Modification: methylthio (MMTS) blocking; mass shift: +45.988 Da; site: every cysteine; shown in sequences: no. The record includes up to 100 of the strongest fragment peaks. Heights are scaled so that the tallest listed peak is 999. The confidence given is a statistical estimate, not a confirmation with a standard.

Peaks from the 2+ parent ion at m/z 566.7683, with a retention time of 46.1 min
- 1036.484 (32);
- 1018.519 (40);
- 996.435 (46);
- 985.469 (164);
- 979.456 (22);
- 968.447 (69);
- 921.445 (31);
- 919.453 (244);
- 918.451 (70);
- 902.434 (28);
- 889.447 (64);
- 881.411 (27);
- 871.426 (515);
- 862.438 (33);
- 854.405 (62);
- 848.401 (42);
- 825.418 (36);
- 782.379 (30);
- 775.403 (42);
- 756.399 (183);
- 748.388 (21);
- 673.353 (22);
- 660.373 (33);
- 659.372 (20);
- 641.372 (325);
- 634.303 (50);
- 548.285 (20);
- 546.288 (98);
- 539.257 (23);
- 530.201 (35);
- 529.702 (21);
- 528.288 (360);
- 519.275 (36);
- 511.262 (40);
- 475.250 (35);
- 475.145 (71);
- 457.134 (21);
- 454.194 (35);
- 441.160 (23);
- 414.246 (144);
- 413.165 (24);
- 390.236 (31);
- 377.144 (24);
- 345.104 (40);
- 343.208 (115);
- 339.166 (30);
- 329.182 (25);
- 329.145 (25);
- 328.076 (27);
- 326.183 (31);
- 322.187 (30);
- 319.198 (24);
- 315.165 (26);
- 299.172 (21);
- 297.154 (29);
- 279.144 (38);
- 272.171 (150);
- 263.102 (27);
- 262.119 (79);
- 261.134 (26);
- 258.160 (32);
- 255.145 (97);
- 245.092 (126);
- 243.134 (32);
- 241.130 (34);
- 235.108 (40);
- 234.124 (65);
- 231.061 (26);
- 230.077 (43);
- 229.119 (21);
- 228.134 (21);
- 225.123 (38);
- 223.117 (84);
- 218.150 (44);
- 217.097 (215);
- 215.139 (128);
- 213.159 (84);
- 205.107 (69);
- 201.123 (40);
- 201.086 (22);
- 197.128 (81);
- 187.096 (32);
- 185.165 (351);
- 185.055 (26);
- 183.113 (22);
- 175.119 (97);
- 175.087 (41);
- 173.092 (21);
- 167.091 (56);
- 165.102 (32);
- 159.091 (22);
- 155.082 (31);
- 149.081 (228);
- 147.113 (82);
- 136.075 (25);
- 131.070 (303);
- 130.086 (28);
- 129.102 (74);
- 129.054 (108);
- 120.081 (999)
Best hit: FNN(+0.98)DINAAPR
Certainty: probable
PTMs: deamidation on N3
Chemical formula: C48H73N15O17
Bond coverage: 9 of 9
Protein match: SART-1 family protein DOT2 (AXG93_4776s1070, A0A176VUA6)
Taxon: Marchantia polymorpha
Precursor neutral mass: 1131.522 Da
Identified fragments: 120.081 imm(F), 175.119 y1, 201.123 int(DI-CO), 228.134 int(IN), 229.119 int(DI), 230.077 int(NN(+0.98)), 231.061 int(N(+0.98)D), 234.124 a2, 245.092 b2-NH3, 255.145 y2-NH3, 262.119 b2, 272.171 y2, 299.172 int(INA), 326.183 y3-NH3, 343.208 y3, 345.104 int(NN(+0.98)D), 377.144 b3, 414.246 y4, 475.145 b4-NH3, 511.262 y5-NH3, 528.288 y5, 641.372 y6, 756.399 y7, 854.405 y8-NH3, 871.426 y8, 968.447 y9-NH3, 985.469 y9

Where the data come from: The biological material was derived from Marchantia polymorpha. Proteins were cut into peptides with trypsin. MS instrument: Orbitrap Exploris 480 | fragmentation: HCD.